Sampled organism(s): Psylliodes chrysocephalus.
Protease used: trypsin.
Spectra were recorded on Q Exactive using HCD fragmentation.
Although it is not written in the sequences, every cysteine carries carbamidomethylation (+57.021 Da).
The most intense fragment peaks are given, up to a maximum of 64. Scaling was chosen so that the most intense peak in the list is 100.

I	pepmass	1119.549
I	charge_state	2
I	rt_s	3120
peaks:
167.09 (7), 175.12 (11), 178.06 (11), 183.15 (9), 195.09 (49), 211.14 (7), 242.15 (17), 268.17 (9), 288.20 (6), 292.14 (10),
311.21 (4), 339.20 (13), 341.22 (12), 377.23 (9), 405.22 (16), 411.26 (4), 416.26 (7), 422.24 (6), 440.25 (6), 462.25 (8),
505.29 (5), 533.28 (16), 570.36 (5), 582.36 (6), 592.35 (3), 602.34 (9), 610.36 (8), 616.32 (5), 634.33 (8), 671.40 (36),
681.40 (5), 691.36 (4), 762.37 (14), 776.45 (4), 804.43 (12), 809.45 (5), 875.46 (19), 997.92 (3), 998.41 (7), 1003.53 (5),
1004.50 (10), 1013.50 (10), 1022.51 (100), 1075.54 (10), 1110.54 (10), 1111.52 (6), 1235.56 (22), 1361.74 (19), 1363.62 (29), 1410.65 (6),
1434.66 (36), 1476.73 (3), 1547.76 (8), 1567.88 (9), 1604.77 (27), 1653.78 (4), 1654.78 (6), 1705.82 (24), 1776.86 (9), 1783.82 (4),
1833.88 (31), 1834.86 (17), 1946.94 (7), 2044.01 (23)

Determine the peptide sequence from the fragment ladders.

The neutral mass calculated from the precursor m/z 1119.549 and charge 2+ is 2237.083 Da.

y series, read from the C-terminus, starting from water plus a proton (19.018):
y1 175.12: +156.10 = R
y2 288.20: +113.08 = L/I
y3 416.26: +128.06 = Q
y4 602.34: +186.08 = W
y5 762.37: +160.03 = C(+57.02)
y7 1004.50: +242.13 = a gap consistent with E + L/I, or K + N
y8 1075.54: +71.04 = A
y9 1235.56: +160.02 = C(+57.02)
y11 1434.66: +199.10 = a gap consistent with A + Q
y12 1547.76: +113.10 = L/I
y13 1604.77: +57.01 = G
y14 1705.82: +101.05 = T
y15 1776.86: +71.04 = A
y16 1833.88: +57.02 = G
y18 2044.01: +210.13 = a gap consistent with L/I + P
From the final y ion to the full peptide (MH+): 194.08 = a gap consistent with G + H

b series, reading in from the N-terminus, initial value a proton (1.007):
b2 195.09: +194.08 = a gap consistent with G + H
b3 292.14: +97.05 = P
b4 405.22: +113.08 = L/I
b5 462.25: +57.03 = G
b6 533.28: +71.03 = A
b7 634.33: +101.05 = T
b8 691.36: +57.03 = G
b9 804.43: +113.07 = L/I
b10 875.46: +71.03 = A
b11 1003.53: +128.07 = Q
b 1363.62: +360.09 = an unread stretch

Between the cleavages of b 1363.62 and y 1004.50, by the precursor mass: 129.02 = E
Between the cleavages of b 1363.62 and y 762.37, by the precursor mass: 113.11 = L/I

Putting the steps together: <gap 194.08>PLGATGLAQCAELCWQLR. This is not a full sequence. Each L may be isoleucine.

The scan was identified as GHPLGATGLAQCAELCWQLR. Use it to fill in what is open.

194.08 Da is GH, whose residues add up to 194.080.
Calculated mass 2237.083 Da; observed 2237.083 Da.

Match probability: 0.99
Interpreted peaks: a_2 at 167.09; y_1 at 175.12; internal PL-CO at 183.15; b_2 at 195.09; internal PL at 211.14; internal QL at 242.15; internal PLG at 268.17; y_2 at 288.20; b_3 at 292.14; internal PLGA at 339.20; a_4 at 377.23; b_4 at 405.22; y_3 at 416.26; internal PLGAT at 440.25; b_5 at 462.25; a_6 at 505.29; b_6 at 533.28; y_4 at 602.34; b_7-H2O at 616.32; b_7 at 634.33; b_8 at 691.36; y_5 at 762.37; b_9 at 804.43; b_10 at 875.46; b_11 at 1003.53; y_7 at 1004.50; y_18-H2O^2 at 1013.50; y_18^2 at 1022.51; y_8 at 1075.54; parent-H2O^2 at 1110.54; y_9 at 1235.56; b_14 at 1363.62; y_11 at 1434.66; b_15 at 1476.73; y_12 at 1547.76; y_13 at 1604.77; y_14 at 1705.82; y_15 at 1776.86; y_16 at 1833.88; y_17 at 1946.94; y_18 at 2044.01